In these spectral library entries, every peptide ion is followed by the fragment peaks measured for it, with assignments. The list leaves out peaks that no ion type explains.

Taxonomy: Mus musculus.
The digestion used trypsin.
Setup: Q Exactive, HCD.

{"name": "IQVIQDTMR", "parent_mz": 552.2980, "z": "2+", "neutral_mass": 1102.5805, "mz": [84.045,86.097,101.072,104.053,158.092,175.119,200.139,214.157,225.124,228.134,242.150,289.133,341.216,407.208,458.223,486.750,505.205,522.234,633.262,650.297,763.377,862.445,973.469,990.501], "intensity": [5,100,6,2,2,10,5,2,12,3,33,2,7,11,2,5,2,5,3,10,24,34,6,3], "assignment": ["imm(Q-NH3)","imm(L/I)","imm(Q)","imm(M)","y1-NH3","y1","internal QV-CO","a2","b2-NH3","internal QV","b2","y2-NH3","b3","y3","internal IQDT","y8-H2O++","y4-NH3","y4","y5-NH3","y5","y6","y7","y8-NH3","y8"]}
How sure: very high, 99%